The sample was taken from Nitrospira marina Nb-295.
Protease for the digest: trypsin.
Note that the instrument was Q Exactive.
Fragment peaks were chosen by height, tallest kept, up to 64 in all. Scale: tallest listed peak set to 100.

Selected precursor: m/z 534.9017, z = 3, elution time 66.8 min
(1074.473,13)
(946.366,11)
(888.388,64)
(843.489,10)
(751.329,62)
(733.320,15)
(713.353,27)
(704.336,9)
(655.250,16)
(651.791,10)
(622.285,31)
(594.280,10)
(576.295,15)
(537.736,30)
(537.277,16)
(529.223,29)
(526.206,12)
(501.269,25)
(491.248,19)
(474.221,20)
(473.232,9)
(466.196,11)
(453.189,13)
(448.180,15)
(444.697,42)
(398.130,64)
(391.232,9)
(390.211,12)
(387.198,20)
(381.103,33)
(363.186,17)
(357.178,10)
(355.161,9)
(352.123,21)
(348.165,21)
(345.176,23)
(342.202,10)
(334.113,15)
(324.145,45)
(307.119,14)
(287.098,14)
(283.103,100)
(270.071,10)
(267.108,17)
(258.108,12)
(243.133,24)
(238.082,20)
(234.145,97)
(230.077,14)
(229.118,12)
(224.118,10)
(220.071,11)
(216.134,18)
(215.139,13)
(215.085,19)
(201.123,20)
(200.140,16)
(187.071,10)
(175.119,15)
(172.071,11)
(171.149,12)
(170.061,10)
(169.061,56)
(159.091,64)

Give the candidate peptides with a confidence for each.
EGNDLWHEMQESK - 0.99

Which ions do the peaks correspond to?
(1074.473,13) [y8+]
(946.366,11) [?]
(888.388,64) [y7+]
(843.489,10) [?]
(751.329,62) [y6+]
(733.320,15) [y6-H2O+]
(713.353,27) [?]
(704.336,9) [?]
(655.250,16) [?]
(651.791,10) [y10++]
(622.285,31) [y5+]
(594.280,10) [y9++]
(576.295,15) [?]
(537.736,30) [y8++]
(537.277,16) [?]
(529.223,29) [b5+]
(526.206,12) [int(HEMQ)]
(501.269,25) [?]
(491.248,19) [y4+]
(474.221,20) [y4-NH3+]
(473.232,9) [y4-H2O+]
(466.196,11) [?]
(453.189,13) [int(WHE)]
(448.180,15) [?]
(444.697,42) [y7++]
(398.130,64) [b4-H2O+]
(391.232,9) [?]
(390.211,12) [?]
(387.198,20) [?]
(381.103,33) [?]
(363.186,17) [y3+]
(357.178,10) [?]
(355.161,9) [?]
(352.123,21) [?]
(348.165,21) [?]
(345.176,23) [y3-H2O+]
(342.202,10) [?]
(334.113,15) [?]
(324.145,45) [int(WH)]
(307.119,14) [?]
(287.098,14) [int(GND)]
(283.103,100) [b3-H2O+]
(270.071,10) [?]
(267.108,17) [int(HE)]
(258.108,12) [int(QE)]
(243.133,24) [?]
(238.082,20) [?]
(234.145,97) [y2+]
(230.077,14) [int(ND)]
(229.118,12) [int(DL)]
(224.118,10) [?]
(220.071,11) [?]
(216.134,18) [y2-H2O+]
(215.139,13) [?]
(215.085,19) [?]
(201.123,20) [int(DL-CO)]
(200.140,16) [?]
(187.071,10) [b2+]
(175.119,15) [?]
(172.071,11) [int(GN)]
(171.149,12) [?]
(170.061,10) [?]
(169.061,56) [b2-H2O+]
(159.091,64) [immonium W]

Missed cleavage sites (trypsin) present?
Zero.